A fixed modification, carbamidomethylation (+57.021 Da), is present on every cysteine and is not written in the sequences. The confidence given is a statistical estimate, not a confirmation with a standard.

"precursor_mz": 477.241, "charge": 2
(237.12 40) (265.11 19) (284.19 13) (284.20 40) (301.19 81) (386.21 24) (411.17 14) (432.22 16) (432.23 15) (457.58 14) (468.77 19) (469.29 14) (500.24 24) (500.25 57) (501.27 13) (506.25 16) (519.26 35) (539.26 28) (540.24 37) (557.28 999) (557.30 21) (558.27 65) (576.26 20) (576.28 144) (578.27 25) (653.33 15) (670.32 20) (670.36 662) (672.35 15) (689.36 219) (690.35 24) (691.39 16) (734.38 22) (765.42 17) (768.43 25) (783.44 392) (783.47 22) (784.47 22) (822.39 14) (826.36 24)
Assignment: TYIGSMPGK (almost certain)
Calculated monoisotopic mass: 952.4688 Da
Intensity explained: 19%
Cleavages seen: 5 of 8
Protein: Lon protease (lon, P0CAW0)
Location: 393-401
Protein's organism: Caulobacter vibrioides
Precursor neutral mass: 952.467 Da
Order taken from the database: T1-Y2, P7-K9
Peak labels:
(237.12 40)[a2] (265.11 19)[b2] (284.19 13)[n/a] (284.20 40)[n/a] (301.19 81)[y3] (386.21 24)[n/a] (411.17 14)[n/a] (432.22 16)[n/a] (432.23 15)[y4] (457.58 14)[n/a] (468.77 19)[n/a] (469.29 14)[n/a] (500.24 24)[n/a] (500.25 57)[n/a] (501.27 13)[n/a] (506.25 16)[n/a] (519.26 35)[y5] (539.26 28)[n/a] (540.24 37)[n/a] (557.28 999)[n/a] (557.30 21)[n/a] (558.27 65)[y6-H2O] (576.26 20)[n/a] (576.28 144)[y6] (578.27 25)[n/a] (653.33 15)[n/a] (670.32 20)[n/a] (670.36 662)[n/a] (672.35 15)[y7-NH3] (689.36 219)[y7] (690.35 24)[n/a] (691.39 16)[n/a] (734.38 22)[n/a] (765.42 17)[n/a] (768.43 25)[n/a] (783.44 392)[n/a] (783.47 22)[n/a] (784.47 22)[n/a] (822.39 14)[n/a] (826.36 24)[n/a]
Likely interfering peptide: AVILGGGPNR [z=2] - 284.20 is b3, 386.21 is y3, 500.25 is y5, 557.28 is y6, 670.36 is y7, 783.44 is y8

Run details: The analysed material came from Caulobacter vibrioides. The sample: material: whole cells (total protein fraction). The peptides come from proteins digested with trypsin. Data were collected on timsTOF Pro.